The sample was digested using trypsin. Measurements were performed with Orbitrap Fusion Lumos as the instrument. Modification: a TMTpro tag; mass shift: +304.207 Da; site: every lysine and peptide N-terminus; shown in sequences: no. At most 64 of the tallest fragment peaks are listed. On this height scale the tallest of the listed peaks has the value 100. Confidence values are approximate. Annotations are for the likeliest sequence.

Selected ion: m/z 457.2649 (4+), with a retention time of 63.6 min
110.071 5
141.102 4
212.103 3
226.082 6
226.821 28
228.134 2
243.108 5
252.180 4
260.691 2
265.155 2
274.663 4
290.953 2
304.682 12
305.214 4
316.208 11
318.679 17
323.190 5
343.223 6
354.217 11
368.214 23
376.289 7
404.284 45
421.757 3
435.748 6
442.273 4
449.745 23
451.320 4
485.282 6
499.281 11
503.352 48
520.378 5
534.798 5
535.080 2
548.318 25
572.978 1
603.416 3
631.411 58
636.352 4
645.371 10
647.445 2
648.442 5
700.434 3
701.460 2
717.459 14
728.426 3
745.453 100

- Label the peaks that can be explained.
  immonium H	110.071
y4++	274.663
tag ion	305.214
b3++	318.679
y5++	323.190
b4++	368.214
b1	442.273
b5++	449.745
b6++	499.281
b7++	534.798
y4	548.318
b3	636.352
y5	645.371

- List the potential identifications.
  HGHVYVALPPLYR - 99%

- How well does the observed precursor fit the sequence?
  Against the calculated m/z of 457.2654, the error is -1.0 ppm.

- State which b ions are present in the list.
  b1, b3, b4, b5, b6 and b7.

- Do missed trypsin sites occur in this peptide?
  No.